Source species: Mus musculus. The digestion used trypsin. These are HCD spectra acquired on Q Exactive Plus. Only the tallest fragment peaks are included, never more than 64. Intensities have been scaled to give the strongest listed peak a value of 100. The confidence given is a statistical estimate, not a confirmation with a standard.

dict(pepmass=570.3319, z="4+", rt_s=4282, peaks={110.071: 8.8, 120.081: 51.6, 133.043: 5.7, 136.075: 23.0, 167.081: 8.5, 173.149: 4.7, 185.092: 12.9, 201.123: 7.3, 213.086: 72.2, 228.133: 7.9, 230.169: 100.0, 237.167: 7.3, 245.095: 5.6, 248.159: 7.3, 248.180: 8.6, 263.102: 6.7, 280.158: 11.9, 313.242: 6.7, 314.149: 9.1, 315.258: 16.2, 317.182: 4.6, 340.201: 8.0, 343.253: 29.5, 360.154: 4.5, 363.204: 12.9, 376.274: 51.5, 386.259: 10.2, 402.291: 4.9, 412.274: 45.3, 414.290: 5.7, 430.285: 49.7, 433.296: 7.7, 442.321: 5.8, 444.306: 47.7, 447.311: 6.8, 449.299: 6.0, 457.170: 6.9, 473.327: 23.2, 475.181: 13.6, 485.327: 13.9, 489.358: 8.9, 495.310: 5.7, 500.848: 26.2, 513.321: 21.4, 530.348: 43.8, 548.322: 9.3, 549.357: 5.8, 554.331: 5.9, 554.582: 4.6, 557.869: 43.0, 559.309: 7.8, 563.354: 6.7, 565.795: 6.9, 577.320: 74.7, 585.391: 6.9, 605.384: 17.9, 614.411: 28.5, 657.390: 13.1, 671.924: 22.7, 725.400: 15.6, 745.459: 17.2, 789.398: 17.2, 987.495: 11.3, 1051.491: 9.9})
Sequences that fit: {"[TMT6plex]-ISM[Oxidation]PDFDLNLK[TMT6plex]GPK[TMT6plex]": "99%"}
Theoretical neutral mass: 2277.3011 Da | Error: -1.2 ppm | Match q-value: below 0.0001 | Protein match: AHNAK nucleoprotein (Ahnak, E9Q616) | Species: Mus musculus
Fragment assignments: immonium F 120.08, int PD-CO 185.09, int PD 213.09, int LN 228.13, intact tag 230.17, y2 2+ 237.17, int M[Oxidation]P 245.10, int DF 263.10, a1 315.26, b1 343.25, int PDF 360.15, y1 376.27, a2 402.29, b2-H2O 412.27, b2 430.29, y4 2+ 444.31, y2 473.33, int PDFD 475.18, y5 2+ 500.85, y3-NH3 513.32, y3 530.35, y6-NH3 2+ 549.36, parent-CH4SO 4+ 554.33, parent-CH4SO 4+ isotope 554.58, y6 2+ 557.87, b3-H2O 559.31, b3 577.32, int NLK[TMT6plex] 585.39, y7 2+ 614.41, y8 2+ 671.92, b5-CH4SO 725.40, y9 2+ 745.46, b5 789.40, b7-CH4SO 987.50, b7 1051.49